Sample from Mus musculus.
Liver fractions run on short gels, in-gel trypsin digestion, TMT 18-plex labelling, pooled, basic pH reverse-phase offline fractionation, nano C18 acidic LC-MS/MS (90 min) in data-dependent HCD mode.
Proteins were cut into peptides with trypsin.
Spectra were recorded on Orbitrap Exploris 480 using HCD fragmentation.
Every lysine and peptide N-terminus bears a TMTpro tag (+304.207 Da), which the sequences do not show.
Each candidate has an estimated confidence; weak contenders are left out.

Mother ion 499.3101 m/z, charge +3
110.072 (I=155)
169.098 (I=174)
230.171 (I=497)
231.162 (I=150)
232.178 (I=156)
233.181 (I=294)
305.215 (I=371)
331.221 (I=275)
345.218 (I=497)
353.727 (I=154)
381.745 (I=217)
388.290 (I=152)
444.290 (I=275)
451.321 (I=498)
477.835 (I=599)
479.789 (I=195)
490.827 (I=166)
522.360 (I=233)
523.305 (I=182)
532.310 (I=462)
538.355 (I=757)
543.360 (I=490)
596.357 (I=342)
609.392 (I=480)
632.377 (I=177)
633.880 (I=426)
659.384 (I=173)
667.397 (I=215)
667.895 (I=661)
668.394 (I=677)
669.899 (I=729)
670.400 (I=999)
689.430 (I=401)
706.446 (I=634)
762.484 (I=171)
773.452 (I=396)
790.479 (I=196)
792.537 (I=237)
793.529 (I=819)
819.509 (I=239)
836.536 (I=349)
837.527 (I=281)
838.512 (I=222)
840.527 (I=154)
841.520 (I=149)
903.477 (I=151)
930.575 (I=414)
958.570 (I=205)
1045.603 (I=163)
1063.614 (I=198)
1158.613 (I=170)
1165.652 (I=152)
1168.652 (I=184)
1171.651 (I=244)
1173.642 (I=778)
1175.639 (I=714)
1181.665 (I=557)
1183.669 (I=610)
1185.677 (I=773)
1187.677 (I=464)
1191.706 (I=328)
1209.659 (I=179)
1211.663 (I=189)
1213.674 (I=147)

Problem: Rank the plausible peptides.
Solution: RVETPASK
Estimated probability: 99%

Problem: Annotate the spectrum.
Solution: 538.36: y2 | 706.45: y4 | 451.32: y1 | 345.22: b3++ | 543.36: b2-NH3 | 609.39: y3 | 930.58: a6 | 689.43: b3 | 773.45: b4-NH3 | 305.22: intact tag | 958.57: b6 | 790.48: b4 | 479.79: b6++ | 523.31: b7++ | 762.48: a4 | 1045.60: b7 | 353.73: y4++ | 231.16: b1++

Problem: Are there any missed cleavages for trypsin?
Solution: The missed-cleavage count is 1, with no cut after R1.

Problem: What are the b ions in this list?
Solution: b1, b3, b4, b6 and b7.

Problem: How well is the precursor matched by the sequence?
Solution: Theoretical m/z 499.3078; mass error +4.6 ppm.

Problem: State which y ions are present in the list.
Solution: y1, y2, y3 and y4.